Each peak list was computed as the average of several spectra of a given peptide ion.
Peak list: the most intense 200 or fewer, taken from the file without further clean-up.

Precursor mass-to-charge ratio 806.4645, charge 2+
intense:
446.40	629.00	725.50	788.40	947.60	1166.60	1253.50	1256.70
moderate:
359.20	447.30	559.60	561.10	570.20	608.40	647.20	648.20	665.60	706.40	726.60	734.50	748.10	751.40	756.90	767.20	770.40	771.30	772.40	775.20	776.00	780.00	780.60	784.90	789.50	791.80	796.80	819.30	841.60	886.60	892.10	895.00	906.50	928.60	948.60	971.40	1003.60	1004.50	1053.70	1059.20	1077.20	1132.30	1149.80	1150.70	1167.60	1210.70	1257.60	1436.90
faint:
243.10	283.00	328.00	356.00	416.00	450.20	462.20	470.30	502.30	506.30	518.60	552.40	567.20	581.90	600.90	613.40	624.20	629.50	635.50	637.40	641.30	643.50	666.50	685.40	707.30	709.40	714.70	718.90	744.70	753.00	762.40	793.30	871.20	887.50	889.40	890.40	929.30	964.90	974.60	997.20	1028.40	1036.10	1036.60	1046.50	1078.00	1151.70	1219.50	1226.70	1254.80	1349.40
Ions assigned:
  359.20 y3
  446.40 y4
  706.40 y6
  819.30 y7
  947.60 y8
  1046.50 y9
  1256.70 y11
  629.00 y11++
  685.40 y12++
  771.30 y14++
  243.10 b3
  665.60 b7
  793.30 b8
  906.50 b9
  1053.70 b10
  1166.60 b11
  1253.50 b12
  889.40 b9-NH3
  1036.60 b10-NH3
  1149.80 b11-NH3
  637.40 a7
  447.30 y4 M+1
  666.50 b7 M+1
  707.30 y6 M+1
  948.60 y8 M+1
  1150.70 b11-NH3 M+1
  1167.60 b11 M+1
  1257.60 y11 M+1
Ranking:
#1 AGNLPLVQLFISPSR, 99%
Modifications: none; Chemical formula: C74H122N20O20; Monoisotopic mass: 1610.9144 Da; Protein: E3 ubiquitin-protein ligase ptr1 (ptr1, O13834); Position in protein: 832-846; Taxon: Schizosaccharomyces pombe; Order taken from the database: G2-N3, P5-L6, P13-R15

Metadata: Sample organism: Schizosaccharomyces pombe. Fragmented by CID. Low-resolution MS/MS; allow 0.5 m/z on fragment masses.